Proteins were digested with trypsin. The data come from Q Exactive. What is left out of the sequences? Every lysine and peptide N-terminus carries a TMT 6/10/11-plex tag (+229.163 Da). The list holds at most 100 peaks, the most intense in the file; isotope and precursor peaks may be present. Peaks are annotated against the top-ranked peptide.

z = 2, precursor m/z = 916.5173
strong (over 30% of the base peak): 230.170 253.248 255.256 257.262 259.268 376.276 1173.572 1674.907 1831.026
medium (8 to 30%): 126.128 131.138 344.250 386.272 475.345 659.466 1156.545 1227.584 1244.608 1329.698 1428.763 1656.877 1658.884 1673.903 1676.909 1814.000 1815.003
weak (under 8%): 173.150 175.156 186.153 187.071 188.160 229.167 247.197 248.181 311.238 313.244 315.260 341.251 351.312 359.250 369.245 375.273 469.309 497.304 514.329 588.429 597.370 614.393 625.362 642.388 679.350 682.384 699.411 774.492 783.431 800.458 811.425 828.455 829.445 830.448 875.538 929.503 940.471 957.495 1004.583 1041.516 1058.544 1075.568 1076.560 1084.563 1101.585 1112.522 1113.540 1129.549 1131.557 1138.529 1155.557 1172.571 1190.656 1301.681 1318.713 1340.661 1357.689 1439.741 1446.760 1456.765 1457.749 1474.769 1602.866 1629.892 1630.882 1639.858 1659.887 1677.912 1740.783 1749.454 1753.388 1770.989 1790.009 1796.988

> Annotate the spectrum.
376.276 [y1], 475.345 [y2], 588.429 [y3], 659.466 [y4], 774.492 [y5], 875.538 [y6], 1004.583 [y7], 1190.656 [y9], 1318.713 [y10], 1446.760 [y11], 386.272 [b1], 514.329 [b2], 642.388 [b3], 699.411 [b4], 828.455 [b5], 957.495 [b6], 1058.544 [b7], 1173.572 [b8], 1244.608 [b9], 1357.689 [b10], 679.350 [b10 2+], 1456.765 [b11], 359.250 [y1-NH3], 1301.681 [y10-NH3], 1428.763 [y11-H2O], 497.304 [b2-NH3], 625.362 [b3-NH3], 682.384 [b4-NH3], 811.425 [b5-NH3], 940.471 [b6-NH3], 1041.516 [b7-NH3], 1155.557 [b8-H2O], 1156.545 [b8-NH3], 1227.584 [b9-NH3], 1340.661 [b10-NH3], 1439.741 [b11-NH3], 614.393 [a3], 800.458 [a5], 929.503 [a6], 1329.698 [a10], 230.170 [tag ion], 126.128 [reporter], 131.138 [reporter]

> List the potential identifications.
- RQQGEETDAIVK (0.99)

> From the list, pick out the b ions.
b1, b2, b3, b4, b5, b6, b7, b8, b9, b10 and b11.